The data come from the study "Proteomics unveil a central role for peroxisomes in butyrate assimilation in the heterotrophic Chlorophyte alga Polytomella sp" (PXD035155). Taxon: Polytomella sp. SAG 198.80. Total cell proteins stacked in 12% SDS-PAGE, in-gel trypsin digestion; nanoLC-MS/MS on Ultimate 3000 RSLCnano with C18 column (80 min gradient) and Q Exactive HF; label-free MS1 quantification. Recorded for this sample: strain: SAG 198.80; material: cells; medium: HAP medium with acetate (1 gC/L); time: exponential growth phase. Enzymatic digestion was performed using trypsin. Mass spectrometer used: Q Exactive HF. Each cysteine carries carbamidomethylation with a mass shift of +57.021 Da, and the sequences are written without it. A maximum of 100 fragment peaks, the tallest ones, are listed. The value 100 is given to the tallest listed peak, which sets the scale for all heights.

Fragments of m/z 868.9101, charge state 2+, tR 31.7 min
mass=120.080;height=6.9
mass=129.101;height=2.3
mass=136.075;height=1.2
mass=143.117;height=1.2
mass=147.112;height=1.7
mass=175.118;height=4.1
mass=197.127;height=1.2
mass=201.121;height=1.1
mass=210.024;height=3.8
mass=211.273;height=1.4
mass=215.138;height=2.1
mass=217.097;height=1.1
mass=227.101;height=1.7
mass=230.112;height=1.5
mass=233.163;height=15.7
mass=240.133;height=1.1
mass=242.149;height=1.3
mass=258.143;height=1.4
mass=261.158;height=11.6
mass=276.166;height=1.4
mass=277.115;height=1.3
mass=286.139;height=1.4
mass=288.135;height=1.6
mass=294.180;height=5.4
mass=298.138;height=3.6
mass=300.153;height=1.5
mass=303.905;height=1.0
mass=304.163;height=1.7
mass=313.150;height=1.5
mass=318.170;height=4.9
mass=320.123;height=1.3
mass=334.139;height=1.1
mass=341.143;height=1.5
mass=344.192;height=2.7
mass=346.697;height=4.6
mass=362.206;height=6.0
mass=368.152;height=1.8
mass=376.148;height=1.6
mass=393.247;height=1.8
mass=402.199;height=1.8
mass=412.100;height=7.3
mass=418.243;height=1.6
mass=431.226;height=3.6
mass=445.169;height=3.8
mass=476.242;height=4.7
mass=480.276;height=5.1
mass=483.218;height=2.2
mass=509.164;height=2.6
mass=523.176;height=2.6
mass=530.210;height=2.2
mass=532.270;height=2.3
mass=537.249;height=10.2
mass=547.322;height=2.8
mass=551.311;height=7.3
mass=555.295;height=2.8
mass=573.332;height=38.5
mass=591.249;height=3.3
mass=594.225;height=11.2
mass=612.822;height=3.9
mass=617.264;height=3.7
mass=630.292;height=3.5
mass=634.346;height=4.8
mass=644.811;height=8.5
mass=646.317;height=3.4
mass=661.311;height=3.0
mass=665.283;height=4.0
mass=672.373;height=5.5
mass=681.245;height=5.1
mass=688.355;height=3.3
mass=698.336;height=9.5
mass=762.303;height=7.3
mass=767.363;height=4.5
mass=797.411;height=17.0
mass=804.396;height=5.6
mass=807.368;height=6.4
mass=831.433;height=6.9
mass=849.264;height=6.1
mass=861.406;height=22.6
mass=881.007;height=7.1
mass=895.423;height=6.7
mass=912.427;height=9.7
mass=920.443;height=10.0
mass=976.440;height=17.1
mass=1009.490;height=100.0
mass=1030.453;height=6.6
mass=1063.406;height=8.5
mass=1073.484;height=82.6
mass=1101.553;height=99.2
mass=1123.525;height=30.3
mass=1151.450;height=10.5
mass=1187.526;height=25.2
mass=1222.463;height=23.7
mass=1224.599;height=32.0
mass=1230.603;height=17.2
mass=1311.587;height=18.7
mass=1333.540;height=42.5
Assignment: FLTSTNPDYM[Oxidation]ASVFK (near certain)
PTMs: oxidation on M10
Monoisotopic mass: 1735.8127 Da
Mass error: -4.1 ppm
Matched intensity: 41%
Cleavages seen: 12 of 14
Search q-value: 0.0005
From protein: Importin N-terminal domain-containing protein (PPAR00522_LOCUS12286, A0A7S0V0E3)
Neutral mass: 1735.806 Da
Order not fixed by the main ion series: F1-L2, S4-T5
Annotated peaks: 1009.49 [y(9)-CH4SO], 1073.48 [y(9)], 1187.53 [y(10)], 861.41 [y(7)], 976.44 [y(8)], 797.41 [y(7)-CH4SO], 233.16 [a(2)], 261.16 [b(2)], 537.25 [y(9) 2+], 698.34 [y(6)], 551.31 [y(5)], 120.08 [imm. F], 362.21 [b(3)], 294.18 [y(2)], 681.25 [PDYM[Oxidation]AS internal], 480.28 [y(4)], 431.23 [b(4)-H2O], 646.32 [b(6)-H2O], 344.19 [b(3)-H2O], 532.27 [b(5)-H2O], 129.10 [y(1)-H2O], 393.25 [y(3)], 147.11 [y(1)], 376.15 [PDY internal], 313.15 [TNP internal], 258.14 [ASV internal], 136.08 [imm. Y], 240.13 [ASV-H2O internal]